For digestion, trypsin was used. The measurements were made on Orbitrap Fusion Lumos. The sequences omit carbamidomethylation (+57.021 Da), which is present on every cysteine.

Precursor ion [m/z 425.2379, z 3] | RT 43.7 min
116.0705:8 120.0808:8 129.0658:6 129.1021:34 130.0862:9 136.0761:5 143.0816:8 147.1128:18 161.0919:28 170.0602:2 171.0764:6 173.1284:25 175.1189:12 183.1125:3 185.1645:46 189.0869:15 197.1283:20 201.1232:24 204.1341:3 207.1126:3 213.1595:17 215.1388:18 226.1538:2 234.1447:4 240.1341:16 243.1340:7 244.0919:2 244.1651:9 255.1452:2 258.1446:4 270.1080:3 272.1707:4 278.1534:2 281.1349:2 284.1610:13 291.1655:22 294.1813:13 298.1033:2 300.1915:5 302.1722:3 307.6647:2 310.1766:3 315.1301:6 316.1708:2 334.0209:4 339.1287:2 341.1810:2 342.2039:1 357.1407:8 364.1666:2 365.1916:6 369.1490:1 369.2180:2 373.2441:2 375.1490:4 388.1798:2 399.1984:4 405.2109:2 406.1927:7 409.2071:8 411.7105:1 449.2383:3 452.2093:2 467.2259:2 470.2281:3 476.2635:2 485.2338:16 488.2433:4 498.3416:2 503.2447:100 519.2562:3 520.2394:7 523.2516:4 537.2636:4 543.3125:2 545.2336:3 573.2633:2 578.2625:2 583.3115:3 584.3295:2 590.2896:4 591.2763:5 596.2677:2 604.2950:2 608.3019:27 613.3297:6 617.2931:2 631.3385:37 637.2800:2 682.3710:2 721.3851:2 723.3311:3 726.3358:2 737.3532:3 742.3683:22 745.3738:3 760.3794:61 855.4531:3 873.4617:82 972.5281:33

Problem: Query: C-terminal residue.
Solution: It is lysine (K).

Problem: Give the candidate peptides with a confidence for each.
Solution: TSLVIEKPDGSK
Confidence in the match: 99%

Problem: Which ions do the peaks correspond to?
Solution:
- 503.2447: y5
- 873.4617: y8
- 760.3794: y7
- 185.1645: int LV-CO
- 631.3385: y6
- 129.1021: y1-H2O
- 972.5281: y9
- 161.0919: a2
- 173.1284: int SL-CO
- 201.1232: int SL
- 291.1655: y3
- 742.3683: y7-H2O
- 147.1128: y1
- 215.1388: int IE-CO
- 213.1595: int LV
- 240.1341: int EK-H2O
- 485.2338: y5-H2O
- 189.0869: b2
- 284.1610: b3-H2O
- 130.0862: y1-NH3
- 357.1407: int PDGS
- 406.1927: y4
- 243.1340: int IE
- 613.3297: y6-H2O
- 171.0764: b2-H2O
- 300.1915: int SLV
- 258.1446: int EK
- 234.1447: y2
- 183.1125: int SL-H2O
- 855.4531: y8-H2O
- 270.1080: int PDG
- 302.1722: b3
- 316.1708: y6^2
- 226.1538: int KP
- 341.1810: int KPD
- 388.1798: y4-H2O
- 543.3125: y10^2
- 307.6647: y6-NH3^2
- 342.2039: int VIE

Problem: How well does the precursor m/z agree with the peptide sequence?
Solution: The expected m/z is 425.2381, making the error -0.5 ppm.

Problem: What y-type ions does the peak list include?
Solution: y1, y2, y3, y4, y5, y6, y7, y8, y9 and y10.

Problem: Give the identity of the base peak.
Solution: m/z 503.2447 = y5; the last 5 residues (PDGSK), charge 1+.

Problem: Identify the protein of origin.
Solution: VWFA domain-containing protein (g.33904, A0A1B6GTQ8, Cuerna arida), residues 605 to 616.